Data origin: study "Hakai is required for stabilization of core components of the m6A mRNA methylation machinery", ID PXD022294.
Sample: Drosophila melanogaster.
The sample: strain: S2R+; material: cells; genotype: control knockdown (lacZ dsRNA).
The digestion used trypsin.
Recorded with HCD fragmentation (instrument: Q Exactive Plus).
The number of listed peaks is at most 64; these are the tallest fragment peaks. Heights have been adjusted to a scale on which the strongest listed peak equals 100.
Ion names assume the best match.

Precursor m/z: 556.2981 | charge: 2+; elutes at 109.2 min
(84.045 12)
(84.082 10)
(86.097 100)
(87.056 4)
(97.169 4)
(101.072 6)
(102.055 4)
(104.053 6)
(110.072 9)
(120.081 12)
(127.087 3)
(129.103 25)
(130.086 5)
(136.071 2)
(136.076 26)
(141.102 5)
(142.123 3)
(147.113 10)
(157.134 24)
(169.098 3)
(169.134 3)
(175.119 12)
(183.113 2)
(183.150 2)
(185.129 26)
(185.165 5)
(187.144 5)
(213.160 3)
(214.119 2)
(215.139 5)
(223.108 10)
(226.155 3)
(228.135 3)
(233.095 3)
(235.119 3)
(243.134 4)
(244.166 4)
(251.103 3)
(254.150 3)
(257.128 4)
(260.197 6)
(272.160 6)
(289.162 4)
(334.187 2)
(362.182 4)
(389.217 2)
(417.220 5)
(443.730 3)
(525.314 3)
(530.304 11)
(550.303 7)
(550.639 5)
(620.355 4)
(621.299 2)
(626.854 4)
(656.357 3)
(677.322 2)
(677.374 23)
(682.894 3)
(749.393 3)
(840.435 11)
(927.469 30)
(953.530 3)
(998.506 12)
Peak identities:
mz,ion
175.119,y1
289.162,y2
417.220,y3
530.304,y4
677.374,y5
840.435,y6
927.469,y7
998.506,y8
185.129,b2
272.160,b3
254.150,b3-H2O
157.134,a2
244.166,a3
223.108,int. SY-CO
251.103,int. SY
389.217,int. FLQ
84.045,Imm-Q-NH3
86.097,Imm-L/I
87.056,Imm-N
101.072,Imm-Q
120.081,Imm-F
136.076,Imm-Y
Candidate sequences:
1) IASYFLQNR - 0.99
Formula: C51H78N14O14
Precursor mass error: -0.5 ppm
Explained intensity: 64%
Bonds covered: 8 of 8
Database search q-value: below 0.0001
Measured neutral mass: 1110.582 Da
Stretches of unproven order: none